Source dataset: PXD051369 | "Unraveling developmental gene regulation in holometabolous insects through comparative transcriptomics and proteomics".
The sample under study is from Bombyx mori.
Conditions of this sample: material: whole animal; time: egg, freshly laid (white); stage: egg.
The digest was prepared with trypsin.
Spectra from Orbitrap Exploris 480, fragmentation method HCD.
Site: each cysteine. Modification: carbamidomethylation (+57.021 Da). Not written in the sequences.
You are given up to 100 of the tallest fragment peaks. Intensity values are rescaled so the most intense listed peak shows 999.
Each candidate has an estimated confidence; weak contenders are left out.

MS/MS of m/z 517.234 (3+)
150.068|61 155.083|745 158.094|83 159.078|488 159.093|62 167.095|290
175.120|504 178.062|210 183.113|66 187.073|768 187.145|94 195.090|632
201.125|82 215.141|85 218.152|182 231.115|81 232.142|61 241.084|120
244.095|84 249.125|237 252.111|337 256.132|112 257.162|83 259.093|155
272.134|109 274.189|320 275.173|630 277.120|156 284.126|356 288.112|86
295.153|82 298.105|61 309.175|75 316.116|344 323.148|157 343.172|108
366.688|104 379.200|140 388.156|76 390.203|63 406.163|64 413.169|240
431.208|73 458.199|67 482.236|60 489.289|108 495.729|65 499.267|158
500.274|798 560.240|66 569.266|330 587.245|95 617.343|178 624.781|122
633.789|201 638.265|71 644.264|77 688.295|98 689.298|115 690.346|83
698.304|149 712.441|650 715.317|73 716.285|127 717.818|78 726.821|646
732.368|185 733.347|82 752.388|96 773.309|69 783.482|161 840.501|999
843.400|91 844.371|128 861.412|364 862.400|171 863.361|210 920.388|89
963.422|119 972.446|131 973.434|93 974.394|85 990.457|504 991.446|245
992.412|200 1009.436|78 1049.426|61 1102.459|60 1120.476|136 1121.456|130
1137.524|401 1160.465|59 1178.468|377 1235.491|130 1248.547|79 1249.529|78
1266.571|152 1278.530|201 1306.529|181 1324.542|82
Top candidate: PGEEFEEDRADGAK
Match confidence: 0.99
PTMs: none
Elemental formula: C64H96N18O27
Calculated monoisotopic mass: 1548.6692 Da
Cleavages seen: 11 of 13
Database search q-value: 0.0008
Precursor neutral mass: 1548.680 Da
Order not fixed by the main ion series: R9-A10, A13-K14
Labelled peaks:
  218.152 y2+
  275.173 y3+
  390.203 y4+
  617.343 y6+
  309.175 y6++
  732.368 y7+
  366.688 y7++
  861.412 y8+
  431.208 y8++
  990.457 y9+
  495.729 y9++
  1137.524 y10+
  569.266 y10++
  1266.571 y11+
  633.789 y11++
  698.304 y12++
  726.821 y13++
  155.083 b2+
  284.126 b3+
  413.169 b4+
  560.240 b5+
  638.265 b11++
  201.125 y2-NH3+
  257.162 y3-H2O+
  843.400 y8-H2O+
  972.446 y9-H2O+
  973.434 y9-NH3+
  624.781 y11-H2O++
  689.298 y12-H2O++
  717.818 y13-H2O++
  256.132 a3+
  244.095 int(ADG)
  298.105 int(GEE-H2O)
  316.116 int(GEE)
  343.172 int(DRA)
  388.156 int(EEF-H2O)
  406.163 int(EEF)
  458.199 int(DRAD)